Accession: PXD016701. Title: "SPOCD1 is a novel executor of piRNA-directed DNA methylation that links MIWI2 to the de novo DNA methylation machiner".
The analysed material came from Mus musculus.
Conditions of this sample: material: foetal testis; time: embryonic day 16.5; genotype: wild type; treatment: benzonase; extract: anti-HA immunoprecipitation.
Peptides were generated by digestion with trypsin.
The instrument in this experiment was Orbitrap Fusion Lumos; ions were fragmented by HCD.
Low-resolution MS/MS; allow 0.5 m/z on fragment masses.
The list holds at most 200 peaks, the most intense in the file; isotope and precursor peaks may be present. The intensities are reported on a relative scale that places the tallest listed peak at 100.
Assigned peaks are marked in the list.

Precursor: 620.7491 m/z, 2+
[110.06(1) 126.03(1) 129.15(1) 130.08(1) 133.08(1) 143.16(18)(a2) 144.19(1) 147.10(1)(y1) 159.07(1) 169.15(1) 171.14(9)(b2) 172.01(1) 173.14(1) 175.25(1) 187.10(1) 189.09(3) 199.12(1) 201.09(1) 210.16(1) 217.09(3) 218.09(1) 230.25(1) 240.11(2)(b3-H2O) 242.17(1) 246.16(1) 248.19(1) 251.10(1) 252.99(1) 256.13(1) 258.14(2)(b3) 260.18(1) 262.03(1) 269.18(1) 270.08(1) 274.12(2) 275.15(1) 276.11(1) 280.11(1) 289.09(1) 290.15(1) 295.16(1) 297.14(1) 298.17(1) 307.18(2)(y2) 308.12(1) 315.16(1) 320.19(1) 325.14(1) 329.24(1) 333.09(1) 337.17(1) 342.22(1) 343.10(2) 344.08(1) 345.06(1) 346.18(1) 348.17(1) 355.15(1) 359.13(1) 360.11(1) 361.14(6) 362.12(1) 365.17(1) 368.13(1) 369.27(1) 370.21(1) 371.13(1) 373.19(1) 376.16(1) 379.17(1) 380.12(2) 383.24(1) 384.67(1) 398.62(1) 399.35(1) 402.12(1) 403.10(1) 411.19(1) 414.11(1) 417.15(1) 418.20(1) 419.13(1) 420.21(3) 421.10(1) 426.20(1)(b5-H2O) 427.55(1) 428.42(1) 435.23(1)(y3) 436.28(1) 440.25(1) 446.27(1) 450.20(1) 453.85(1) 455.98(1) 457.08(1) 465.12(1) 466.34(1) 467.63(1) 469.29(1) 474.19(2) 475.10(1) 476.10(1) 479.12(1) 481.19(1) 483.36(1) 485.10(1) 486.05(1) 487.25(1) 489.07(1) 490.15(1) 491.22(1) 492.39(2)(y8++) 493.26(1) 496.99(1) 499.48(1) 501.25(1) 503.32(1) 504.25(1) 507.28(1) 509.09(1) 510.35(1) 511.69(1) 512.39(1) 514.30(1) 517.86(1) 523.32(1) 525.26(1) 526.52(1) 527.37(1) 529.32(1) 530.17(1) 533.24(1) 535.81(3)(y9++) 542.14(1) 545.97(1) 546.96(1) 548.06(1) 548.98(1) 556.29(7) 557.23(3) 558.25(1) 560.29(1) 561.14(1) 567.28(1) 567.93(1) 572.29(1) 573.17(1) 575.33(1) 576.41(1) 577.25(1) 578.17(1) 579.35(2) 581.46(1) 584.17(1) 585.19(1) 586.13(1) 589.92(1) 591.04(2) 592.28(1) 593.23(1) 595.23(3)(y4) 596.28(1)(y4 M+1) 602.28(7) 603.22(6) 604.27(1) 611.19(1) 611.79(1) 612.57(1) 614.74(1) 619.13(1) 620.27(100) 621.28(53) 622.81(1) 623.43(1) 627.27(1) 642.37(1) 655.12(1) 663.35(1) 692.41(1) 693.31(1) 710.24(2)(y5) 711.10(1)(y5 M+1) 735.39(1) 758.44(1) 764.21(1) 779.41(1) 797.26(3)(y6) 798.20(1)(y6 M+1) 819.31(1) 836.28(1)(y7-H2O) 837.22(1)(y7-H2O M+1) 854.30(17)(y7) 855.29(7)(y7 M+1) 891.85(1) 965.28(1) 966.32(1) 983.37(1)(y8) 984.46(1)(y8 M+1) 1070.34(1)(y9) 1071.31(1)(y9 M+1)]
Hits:
1) AVSEGSDC(cam)QC(cam)K	99%
Modified residues: carbamidomethylation on C8 and carbamidomethylation on C10
Elemental formula: C46H77N15O21S2
Calculated mass: 1239.4860 Da
Precursor error: -1.9 ppm
Share of listed intensity explained: 22%
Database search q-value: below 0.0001
Protein's organism: Mus musculus
Measured neutral mass: 1239.484 Da
Stretches of unproven order: A1-V2